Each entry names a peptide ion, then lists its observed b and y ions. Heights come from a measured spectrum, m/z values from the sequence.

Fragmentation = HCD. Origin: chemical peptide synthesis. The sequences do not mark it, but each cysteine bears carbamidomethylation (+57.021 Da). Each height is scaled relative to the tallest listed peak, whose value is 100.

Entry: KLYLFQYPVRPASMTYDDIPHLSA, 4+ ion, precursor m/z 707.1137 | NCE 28
<peaks>
m/z 177.087, intensity 7, annotation y2
m/z 242.186, intensity 5, annotation b2
m/z 397.234, intensity 7, annotation b6^2
m/z 405.250, intensity 5, annotation b3
m/z 427.230, intensity 8, annotation y4
m/z 515.746, intensity 13, annotation y9^2
m/z 518.334, intensity 10, annotation b4
m/z 524.283, intensity 100, annotation y5
m/z 599.324, intensity 6, annotation b15^3
m/z 637.367, intensity 13, annotation y6
m/z 665.402, intensity 11, annotation b5
m/z 703.403, intensity 15, annotation b11^2
m/z 738.922, intensity 5, annotation b12^2
m/z 752.394, intensity 24, annotation y7
m/z 782.438, intensity 35, annotation b13^2
m/z 793.461, intensity 19, annotation b6
m/z 847.958, intensity 65, annotation b14^2
m/z 867.421, intensity 46, annotation y8
m/z 898.482, intensity 91, annotation b15^2
m/z 935.462, intensity 16, annotation y17^2
m/z 956.524, intensity 9, annotation b7
m/z 980.013, intensity 12, annotation b16^2
m/z 1030.484, intensity 21, annotation y9
m/z 1095.040, intensity 35, annotation b18^2
</peaks>

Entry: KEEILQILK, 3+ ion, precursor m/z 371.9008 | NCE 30
<peaks>
m/z 147.113, intensity 100, annotation y1
m/z 258.145, intensity 23, annotation b2
m/z 260.197, intensity 75, annotation y2
m/z 373.281, intensity 31, annotation y3
m/z 387.187, intensity 32, annotation b3
m/z 500.271, intensity 77, annotation b4
m/z 501.340, intensity 19, annotation y4
m/z 613.356, intensity 20, annotation b5
</peaks>

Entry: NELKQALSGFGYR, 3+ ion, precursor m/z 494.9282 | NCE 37
<peaks>
m/z 175.119, intensity 18, annotation y1
m/z 244.093, intensity 20, annotation b2
m/z 271.640, intensity 4, annotation y4^2
m/z 338.182, intensity 5, annotation y2
m/z 342.687, intensity 1, annotation b6^2
m/z 357.177, intensity 15, annotation b3
m/z 395.204, intensity 41, annotation y3
m/z 485.272, intensity 2, annotation b4
m/z 542.272, intensity 22, annotation y4
m/z 563.804, intensity 2, annotation y10^2
m/z 599.294, intensity 50, annotation y5
m/z 613.330, intensity 7, annotation b5
m/z 684.367, intensity 18, annotation b6
m/z 686.326, intensity 100, annotation y6
m/z 797.452, intensity 1, annotation b7
m/z 799.410, intensity 12, annotation y7
m/z 870.447, intensity 13, annotation y8
m/z 998.505, intensity 12, annotation y9
</peaks>

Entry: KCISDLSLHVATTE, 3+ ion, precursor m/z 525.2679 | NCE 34
<peaks>
m/z 148.060, intensity 100, annotation y1
m/z 249.108, intensity 11, annotation y2
m/z 289.133, intensity 3, annotation b2
m/z 350.156, intensity 1, annotation y3
m/z 402.217, intensity 2, annotation b3
m/z 402.700, intensity 1, annotation b7^2
m/z 459.242, intensity 1, annotation b8^2
m/z 489.249, intensity 1, annotation b4
m/z 520.261, intensity 2, annotation y5
m/z 527.771, intensity 38, annotation b9^2
m/z 577.305, intensity 17, annotation b10^2
m/z 604.276, intensity 9, annotation b5
m/z 612.824, intensity 16, annotation b11^2
m/z 663.348, intensity 3, annotation b12^2
m/z 717.360, intensity 4, annotation b6
m/z 804.392, intensity 2, annotation b7
m/z 917.476, intensity 9, annotation b8
m/z 1054.535, intensity 1, annotation b9
</peaks>

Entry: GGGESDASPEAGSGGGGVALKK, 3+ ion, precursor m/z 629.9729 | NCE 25
<peaks>
m/z 115.050, intensity 4, annotation b2
m/z 147.113, intensity 1, annotation y1
m/z 172.072, intensity 8, annotation b3
m/z 275.208, intensity 2, annotation y2
m/z 301.114, intensity 24, annotation b4
m/z 336.724, intensity 1, annotation y7^2
m/z 365.235, intensity 1, annotation y8^2
m/z 388.146, intensity 8, annotation b5
m/z 388.292, intensity 1, annotation y3
m/z 393.745, intensity 3, annotation y9^2
m/z 437.261, intensity 3, annotation y10^2
m/z 459.329, intensity 1, annotation y4
m/z 465.772, intensity 3, annotation y11^2
m/z 501.291, intensity 4, annotation y12^2
m/z 503.173, intensity 5, annotation b6
m/z 565.812, intensity 1, annotation y13^2
m/z 574.210, intensity 4, annotation b7
m/z 614.338, intensity 44, annotation y14^2
m/z 657.854, intensity 39, annotation y15^2
m/z 661.242, intensity 4, annotation b8
m/z 672.440, intensity 1, annotation y7
m/z 693.373, intensity 34, annotation y16^2
m/z 729.462, intensity 2, annotation y8
m/z 750.886, intensity 37, annotation y17^2
m/z 794.402, intensity 100, annotation y18^2
m/z 858.924, intensity 5, annotation y19^2
m/z 873.515, intensity 1, annotation y10
m/z 887.434, intensity 5, annotation y20^2
m/z 930.537, intensity 3, annotation y11
m/z 1001.574, intensity 1, annotation y12
m/z 1015.396, intensity 1, annotation b12
m/z 1227.669, intensity 2, annotation y14
</peaks>

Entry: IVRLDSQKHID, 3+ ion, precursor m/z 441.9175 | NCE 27
<peaks>
m/z 134.045, intensity 45, annotation y1
m/z 247.129, intensity 18, annotation y2
m/z 364.190, intensity 43, annotation y6^2
m/z 384.188, intensity 15, annotation y3
m/z 512.283, intensity 19, annotation y4
m/z 539.312, intensity 60, annotation b9^2
m/z 556.296, intensity 36, annotation y9^2
m/z 597.372, intensity 25, annotation b5
m/z 605.831, intensity 59, annotation y10^2
m/z 727.373, intensity 100, annotation y6
m/z 940.557, intensity 13, annotation b8
</peaks>

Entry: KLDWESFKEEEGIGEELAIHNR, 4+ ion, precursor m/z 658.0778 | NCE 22
<peaks>
m/z 213.614, intensity 16, annotation y3^2
m/z 270.156, intensity 14, annotation y4^2
m/z 289.162, intensity 17, annotation y2
m/z 305.675, intensity 22, annotation y5^2
m/z 357.213, intensity 14, annotation b3
m/z 362.217, intensity 30, annotation y6^2
m/z 426.221, intensity 51, annotation y3
m/z 426.738, intensity 14, annotation y7^2
m/z 517.769, intensity 8, annotation b8^2
m/z 519.770, intensity 19, annotation y9^2
m/z 539.305, intensity 47, annotation y4
m/z 575.292, intensity 41, annotation y15^3
m/z 582.290, intensity 19, annotation b9^2
m/z 604.823, intensity 28, annotation y11^2
m/z 610.342, intensity 60, annotation y5
m/z 636.295, intensity 12, annotation b16^3
m/z 646.812, intensity 26, annotation b10^2
m/z 653.325, intensity 56, annotation y17^3
m/z 669.344, intensity 14, annotation y12^2
m/z 696.340, intensity 10, annotation y18^3
m/z 723.426, intensity 16, annotation y6
m/z 733.865, intensity 14, annotation y13^2
m/z 739.844, intensity 12, annotation b12^2
m/z 759.367, intensity 13, annotation b6
m/z 781.050, intensity 19, annotation b20^3
m/z 796.386, intensity 33, annotation b13^2
m/z 796.708, intensity 61, annotation y20^3
m/z 798.387, intensity 32, annotation y14^2
m/z 824.896, intensity 11, annotation b14^2
m/z 834.403, intensity 100, annotation y21^3
m/z 889.418, intensity 23, annotation b15^2
m/z 906.436, intensity 30, annotation b7
m/z 953.939, intensity 65, annotation b16^2
m/z 1010.481, intensity 14, annotation b17^2
m/z 1046.000, intensity 24, annotation b18^2
</peaks>

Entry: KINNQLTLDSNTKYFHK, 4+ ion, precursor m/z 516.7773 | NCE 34
<peaks>
m/z 147.113, intensity 54, annotation y1
m/z 235.640, intensity 26, annotation b4^2
m/z 242.186, intensity 13, annotation b2
m/z 284.172, intensity 42, annotation y2
m/z 299.669, intensity 23, annotation b5^2
m/z 342.179, intensity 1, annotation y8^3
m/z 356.229, intensity 18, annotation b3
m/z 361.703, intensity 2, annotation y5^2
m/z 406.735, intensity 20, annotation b7^2
m/z 412.227, intensity 2, annotation y6^2
m/z 418.216, intensity 2, annotation y10^3
m/z 431.240, intensity 21, annotation y3
m/z 451.898, intensity 2, annotation y11^3
m/z 469.248, intensity 5, annotation y7^2
m/z 470.272, intensity 22, annotation b4
m/z 512.764, intensity 50, annotation y8^2
m/z 570.278, intensity 80, annotation y9^2
m/z 594.303, intensity 33, annotation y4
m/z 594.312, intensity 33, annotation b15^3
m/z 598.331, intensity 81, annotation b5
m/z 626.820, intensity 71, annotation y10^2
m/z 639.999, intensity 3, annotation b16^3
m/z 677.344, intensity 100, annotation y11^2
m/z 711.415, intensity 12, annotation b6
m/z 722.398, intensity 13, annotation y5
m/z 733.886, intensity 8, annotation y12^2
m/z 812.462, intensity 7, annotation b7
m/z 823.446, intensity 12, annotation y6
m/z 937.489, intensity 8, annotation y7
m/z 1024.521, intensity 15, annotation y8
m/z 1139.548, intensity 28, annotation y9
m/z 1252.632, intensity 2, annotation y10
</peaks>

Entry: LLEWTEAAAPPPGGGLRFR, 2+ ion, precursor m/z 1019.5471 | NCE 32
<peaks>
m/z 175.119, intensity 31, annotation y1
m/z 227.175, intensity 19, annotation b2
m/z 322.187, intensity 10, annotation y2
m/z 356.218, intensity 24, annotation b3
m/z 478.775, intensity 3, annotation y9^2
m/z 527.301, intensity 43, annotation y10^2
m/z 542.297, intensity 5, annotation b4
m/z 562.820, intensity 4, annotation y11^2
m/z 633.857, intensity 40, annotation y13^2
m/z 748.902, intensity 4, annotation y15^2
m/z 772.388, intensity 4, annotation b6
m/z 841.942, intensity 51, annotation y16^2
m/z 843.425, intensity 18, annotation b7
m/z 859.490, intensity 5, annotation y8
m/z 906.463, intensity 6, annotation y17^2
m/z 914.462, intensity 12, annotation b8
m/z 956.542, intensity 20, annotation y9
m/z 985.499, intensity 14, annotation b9
m/z 1053.595, intensity 100, annotation y10
m/z 1124.632, intensity 19, annotation y11
m/z 1195.669, intensity 12, annotation y12
m/z 1266.707, intensity 12, annotation y13
</peaks>

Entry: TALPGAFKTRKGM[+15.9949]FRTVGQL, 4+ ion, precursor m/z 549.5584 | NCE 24
<peaks>
m/z 132.102, intensity 14, annotation y1
m/z 173.092, intensity 26, annotation b2
m/z 286.176, intensity 7, annotation b3
m/z 484.255, intensity 4, annotation y8^2
m/z 511.287, intensity 1, annotation b6
m/z 593.994, intensity 6, annotation b16^3
m/z 605.002, intensity 3, annotation y16^3
m/z 627.017, intensity 1, annotation b17^3
m/z 637.352, intensity 100, annotation y17^3
m/z 646.024, intensity 2, annotation b18^3
m/z 675.047, intensity 60, annotation y18^3
m/z 688.711, intensity 14, annotation b19^3
m/z 698.726, intensity 11, annotation y19^3
m/z 705.388, intensity 1, annotation y12^2
m/z 890.488, intensity 3, annotation b16^2
m/z 906.999, intensity 1, annotation y16^2
m/z 955.525, intensity 1, annotation y17^2
</peaks>